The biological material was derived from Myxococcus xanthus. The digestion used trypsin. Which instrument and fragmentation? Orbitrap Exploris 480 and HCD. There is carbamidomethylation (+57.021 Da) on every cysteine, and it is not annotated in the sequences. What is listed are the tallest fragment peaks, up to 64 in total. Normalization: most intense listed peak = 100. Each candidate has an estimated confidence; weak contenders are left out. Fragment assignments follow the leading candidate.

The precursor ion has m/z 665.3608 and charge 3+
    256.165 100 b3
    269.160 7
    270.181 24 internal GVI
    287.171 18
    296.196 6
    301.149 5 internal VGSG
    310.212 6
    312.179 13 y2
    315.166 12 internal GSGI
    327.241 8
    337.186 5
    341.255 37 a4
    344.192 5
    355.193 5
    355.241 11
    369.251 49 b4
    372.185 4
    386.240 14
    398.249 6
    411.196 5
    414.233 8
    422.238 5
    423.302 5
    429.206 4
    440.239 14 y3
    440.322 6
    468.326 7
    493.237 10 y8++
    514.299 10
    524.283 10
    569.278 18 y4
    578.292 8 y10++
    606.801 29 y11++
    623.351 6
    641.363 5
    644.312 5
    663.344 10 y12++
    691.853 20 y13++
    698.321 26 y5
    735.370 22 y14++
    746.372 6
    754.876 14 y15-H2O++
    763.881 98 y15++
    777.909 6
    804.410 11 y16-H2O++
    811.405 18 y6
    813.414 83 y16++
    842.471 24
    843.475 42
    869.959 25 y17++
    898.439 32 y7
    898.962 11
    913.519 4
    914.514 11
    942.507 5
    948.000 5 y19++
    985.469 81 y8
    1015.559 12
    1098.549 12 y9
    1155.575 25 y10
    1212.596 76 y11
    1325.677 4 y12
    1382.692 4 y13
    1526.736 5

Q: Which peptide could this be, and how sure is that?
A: {"VGVIVGSGIGGISSLEEQHR": 0.99}

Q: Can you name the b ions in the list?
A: b3 and b4.